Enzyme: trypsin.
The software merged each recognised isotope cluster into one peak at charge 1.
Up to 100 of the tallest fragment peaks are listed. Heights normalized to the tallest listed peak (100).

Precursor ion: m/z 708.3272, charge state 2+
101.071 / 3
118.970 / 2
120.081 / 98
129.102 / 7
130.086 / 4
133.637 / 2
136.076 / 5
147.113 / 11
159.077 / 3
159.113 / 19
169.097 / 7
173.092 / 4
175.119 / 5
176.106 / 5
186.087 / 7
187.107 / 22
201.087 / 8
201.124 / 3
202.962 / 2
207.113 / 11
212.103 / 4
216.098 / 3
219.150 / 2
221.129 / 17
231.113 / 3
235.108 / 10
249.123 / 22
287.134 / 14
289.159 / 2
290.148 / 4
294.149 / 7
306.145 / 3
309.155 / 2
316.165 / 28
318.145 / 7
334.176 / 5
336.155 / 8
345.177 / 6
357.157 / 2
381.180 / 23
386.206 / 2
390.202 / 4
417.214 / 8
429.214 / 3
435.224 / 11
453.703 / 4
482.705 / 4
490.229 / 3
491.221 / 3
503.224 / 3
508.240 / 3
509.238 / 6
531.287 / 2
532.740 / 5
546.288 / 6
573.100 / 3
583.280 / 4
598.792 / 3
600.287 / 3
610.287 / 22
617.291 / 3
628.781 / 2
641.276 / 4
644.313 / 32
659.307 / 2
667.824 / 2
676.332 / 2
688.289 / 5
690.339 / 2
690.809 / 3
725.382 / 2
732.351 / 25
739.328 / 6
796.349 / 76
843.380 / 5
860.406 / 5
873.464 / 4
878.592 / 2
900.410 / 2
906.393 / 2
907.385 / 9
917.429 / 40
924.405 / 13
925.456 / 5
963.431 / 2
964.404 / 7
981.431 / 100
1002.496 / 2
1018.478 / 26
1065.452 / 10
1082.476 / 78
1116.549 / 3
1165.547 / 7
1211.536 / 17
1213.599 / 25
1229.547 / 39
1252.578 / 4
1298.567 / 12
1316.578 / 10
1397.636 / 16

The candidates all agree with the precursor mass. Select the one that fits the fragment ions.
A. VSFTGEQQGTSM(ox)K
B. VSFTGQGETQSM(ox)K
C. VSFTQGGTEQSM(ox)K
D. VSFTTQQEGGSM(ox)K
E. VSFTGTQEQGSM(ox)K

The answer is B. The matched b and y ions number 12 for A, 16 for B, 14 for C, 11 for D and 12 for E.

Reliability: 99%
Fragment matches:
* 101.07 = imm. Q
* 120.08 = imm. F
* 129.10 = y1-H2O
* 130.09 = y1-NH3
* 147.11 = y1
* 159.08 = int TG
* 159.11 = a2
* 169.10 = b2-H2O
* 186.09 = int GQ
* 187.11 = b2
* 207.11 = int SF-CO
* 216.10 = int QS
* 221.13 = int FT-CO
* 231.11 = int FT-H2O
* 235.11 = int SF
* 249.12 = int FT
* 287.13 = int TGQ
* 294.15 = y2
* 306.15 = int FTG
* 316.17 = b3-H2O
* 318.15 = int SFT-H2O
* 334.18 = b3
* 336.16 = int SFT
* 381.18 = y3
* 417.21 = b4-H2O
* 435.22 = b4
* 453.70 = y8-H2O++
* 482.71 = y9-NH3++
* 491.22 = y9++
* 509.24 = y4
* 532.74 = y10-H2O++
* 546.29 = y5-CH4SO
* 610.29 = y5
* 676.33 = precursor-CH4SO++
* 732.35 = y7-CH4SO
* 739.33 = y6
* 796.35 = y7
* 860.41 = y8-CH4SO
* 906.39 = y8-H2O
* 907.39 = y8-NH3
* 917.43 = y9-CH4SO
* 924.41 = y8
* 964.40 = y9-NH3
* 981.43 = y9
* 1018.48 = y10-CH4SO
* 1065.45 = y10-NH3
* 1082.48 = y10
* 1165.55 = y11-CH4SO
* 1211.54 = y11-H2O
* 1229.55 = y11
* 1252.58 = y12-CH4SO
* 1298.57 = y12-H2O
* 1316.58 = y12